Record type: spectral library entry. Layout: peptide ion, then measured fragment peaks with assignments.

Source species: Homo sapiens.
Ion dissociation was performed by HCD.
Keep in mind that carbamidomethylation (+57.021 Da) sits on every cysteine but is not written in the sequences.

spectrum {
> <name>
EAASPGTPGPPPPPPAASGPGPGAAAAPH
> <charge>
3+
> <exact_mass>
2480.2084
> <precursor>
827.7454
       mz    I(rel)       ion
  201.088        18        b2
  226.119        24 PGA internal
  235.119        31    y2-H2O
  252.134        15 PGP internal
  253.130       100        y2
  256.129        27 ASP internal
  272.125        16        b3
  313.151        18 ASPG internal
  323.136        14
  324.167        14        y3
  341.146        39    b4-H2O
  346.179        30     y8^2+
  349.187        16 PGPP internal
  359.156        26        b4
  363.202        15 PPPA internal
  367.198         9
  423.217        54    y10^2+
  439.231         8 PGAAAA internal
  451.229         8 PGPGAA internal
  451.728        16    y11^2+
  463.721         8
  466.241        20        y5
  472.730        28
  481.735        43
  507.256         8 PGTPGP internal
  521.259        17
  530.261        29
  560.284        14
  569.777         8
  578.259         8
  593.307        30
  594.300        18        y7
  596.267        44    b7-H2O
  604.309        54
  614.282        42        b7
  663.337        22    y16^2+
  691.351        43        y8
  701.365         8
  711.859        31    y17^2+
  737.363        13
  748.376        18        y9
  760.390        21    y18^2+
  760.886        30 y18^2+ M+1
  768.362        10        b9
  808.426        20
  845.429        71       y10
  857.435        27    y20^2+
  879.470        22
  902.433        37       y11
  934.477        23    y22^2+
  976.489         8
  989.476        27       y12
 1060.524        18       y13
 1062.044        15    y25^2+
 1132.551        14
 1134.609        13
 1156.559         8       b13
 1228.605        37       y15
 1229.604        37   y15 M+1
 1230.623        14
 1325.668        56       y16
 1326.654        37
 1422.723        29       y17
 1520.767        13
}
Reliability: secure